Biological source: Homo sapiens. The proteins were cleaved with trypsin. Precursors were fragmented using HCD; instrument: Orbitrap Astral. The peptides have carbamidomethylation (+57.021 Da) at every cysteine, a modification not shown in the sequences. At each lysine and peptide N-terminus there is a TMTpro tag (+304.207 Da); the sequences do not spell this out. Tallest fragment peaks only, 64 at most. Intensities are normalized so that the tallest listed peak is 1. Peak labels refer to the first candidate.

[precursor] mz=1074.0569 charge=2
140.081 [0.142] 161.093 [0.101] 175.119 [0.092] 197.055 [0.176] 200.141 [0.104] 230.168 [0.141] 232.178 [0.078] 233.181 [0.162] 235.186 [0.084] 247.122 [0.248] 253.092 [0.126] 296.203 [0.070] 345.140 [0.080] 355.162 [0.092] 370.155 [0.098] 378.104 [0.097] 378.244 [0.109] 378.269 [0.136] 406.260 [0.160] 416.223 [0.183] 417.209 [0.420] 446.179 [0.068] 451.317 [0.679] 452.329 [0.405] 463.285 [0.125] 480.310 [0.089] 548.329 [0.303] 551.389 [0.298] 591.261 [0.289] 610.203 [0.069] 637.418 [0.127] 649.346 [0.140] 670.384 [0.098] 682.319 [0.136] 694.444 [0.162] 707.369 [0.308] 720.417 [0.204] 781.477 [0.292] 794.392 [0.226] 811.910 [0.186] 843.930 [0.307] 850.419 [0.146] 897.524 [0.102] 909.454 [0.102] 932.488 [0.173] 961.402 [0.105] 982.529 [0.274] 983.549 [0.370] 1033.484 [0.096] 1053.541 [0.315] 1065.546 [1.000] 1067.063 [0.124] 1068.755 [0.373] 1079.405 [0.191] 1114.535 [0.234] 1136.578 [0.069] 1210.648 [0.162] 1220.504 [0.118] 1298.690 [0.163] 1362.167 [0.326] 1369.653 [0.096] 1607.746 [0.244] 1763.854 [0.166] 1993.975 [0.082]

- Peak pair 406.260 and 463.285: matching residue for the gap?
  Gap of 57.025 observed, consistent with residue mass 57.021 for glycine (G).

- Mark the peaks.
  451.317 y1
637.418 y3
694.444 y4
781.477 y5
983.549 y7
1210.648 y9
649.346 y10(2+)
406.260 b1
463.285 b2
850.419 b6
1033.484 b8-H2O
378.269 a1
1065.546 parent-NH3(2+)

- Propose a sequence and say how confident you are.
  TGNESGSNLSDSGSVK (0.99)